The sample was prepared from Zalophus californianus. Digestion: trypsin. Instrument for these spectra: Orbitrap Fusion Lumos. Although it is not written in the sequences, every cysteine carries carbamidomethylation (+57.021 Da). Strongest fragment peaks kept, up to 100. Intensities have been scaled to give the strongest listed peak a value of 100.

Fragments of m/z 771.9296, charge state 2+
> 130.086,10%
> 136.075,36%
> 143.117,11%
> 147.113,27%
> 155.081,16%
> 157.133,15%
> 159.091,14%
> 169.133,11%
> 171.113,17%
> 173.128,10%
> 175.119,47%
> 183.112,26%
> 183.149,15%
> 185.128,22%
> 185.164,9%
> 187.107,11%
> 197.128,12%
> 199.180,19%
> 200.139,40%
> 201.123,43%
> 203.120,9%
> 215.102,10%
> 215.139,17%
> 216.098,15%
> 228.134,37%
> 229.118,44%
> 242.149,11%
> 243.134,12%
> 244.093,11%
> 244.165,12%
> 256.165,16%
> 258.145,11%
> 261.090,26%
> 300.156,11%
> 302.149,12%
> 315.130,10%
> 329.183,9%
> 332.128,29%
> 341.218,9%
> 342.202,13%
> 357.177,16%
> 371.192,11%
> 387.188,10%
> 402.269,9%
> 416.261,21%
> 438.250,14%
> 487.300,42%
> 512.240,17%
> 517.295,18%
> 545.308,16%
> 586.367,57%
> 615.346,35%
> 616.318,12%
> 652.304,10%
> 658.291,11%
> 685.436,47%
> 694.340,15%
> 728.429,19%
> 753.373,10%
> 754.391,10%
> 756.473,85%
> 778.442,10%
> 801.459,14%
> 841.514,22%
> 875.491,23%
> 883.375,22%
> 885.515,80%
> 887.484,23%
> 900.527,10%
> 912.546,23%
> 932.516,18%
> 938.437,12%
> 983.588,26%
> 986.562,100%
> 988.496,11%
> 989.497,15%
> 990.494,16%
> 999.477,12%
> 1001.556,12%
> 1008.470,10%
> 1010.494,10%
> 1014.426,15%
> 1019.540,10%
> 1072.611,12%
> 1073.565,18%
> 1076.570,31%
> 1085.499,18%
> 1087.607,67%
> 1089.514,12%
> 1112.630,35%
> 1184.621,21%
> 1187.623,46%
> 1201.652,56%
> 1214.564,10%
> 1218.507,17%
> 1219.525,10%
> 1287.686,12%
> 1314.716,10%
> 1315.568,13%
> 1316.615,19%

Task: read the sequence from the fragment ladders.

The uncharged mass of the precursor at m/z 771.9296 (2+) is 1541.845 Da.

The y series goes from the C-terminus, and its starting value is water plus a proton (19.018):
y1 175.119: +156.101 = R
y? 416.261: +241.142 = a gap that fits L/I + Q (order open)
y? 487.300: +71.039 = A
y? 586.367: +99.067 = V
y? 685.436: +99.069 = V
y? 756.473: +71.037 = A
y? 885.515: +129.042 = E
y? 986.562: +101.047 = T
y? 1087.607: +101.045 = T
y? 1201.652: +114.045 = N
Gap between the last y ion and the whole peptide (MH+): 341.20 = residues not identified by this step

Take a proton (1.007) as the start and read the b series from the N-terminus:
b2 229.118: +228.111 = a gap that fits D + L/I, or E + V, or M + P (order open)
b3 342.202: +113.084 = L/I
b? 1184.621: +842.419 = residues not identified by this step
Gap between the last b ion and the whole peptide (MH+, less water): 340.22 = residues not identified by this step

b 1184.621 plus y 416.261 differs from the neutral mass plus two protons by 57.02 = G
b 1184.621 plus y 175.119 differs from the neutral mass plus two protons by 184.12 = a gap that fits A + L/I (order open)

From these steps alone: [228.111 Da]LNTTEAVVAG[184.12 Da]R. Mass does not tell L from I, so L stands for either.

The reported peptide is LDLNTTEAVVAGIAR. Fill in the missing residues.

228.111 Da is LD, whose residues add up to 228.111.
184.12 Da is IA, whose residues add up to 184.121.
Calculated mass 1541.841 Da; observed 1541.845 Da.

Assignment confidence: 99%
Assigned peaks: y(1) (175.119) | y(4) (416.261) | y(5) (487.300) | y(6) (586.367) | y(7) (685.436) | y(8) (756.473) | y(9) (885.515) | y(10) (986.562) | y(11) (1087.607) | y(12) (1201.652) | b(2) (229.118) | b(3) (342.202) | b(12) (1184.621) | a(2) (201.123) | internal-VAG (228.134) | internal-AGI (242.149) | internal-EAV (300.156) | internal-LNT (329.183) | internal-AVVA (341.218)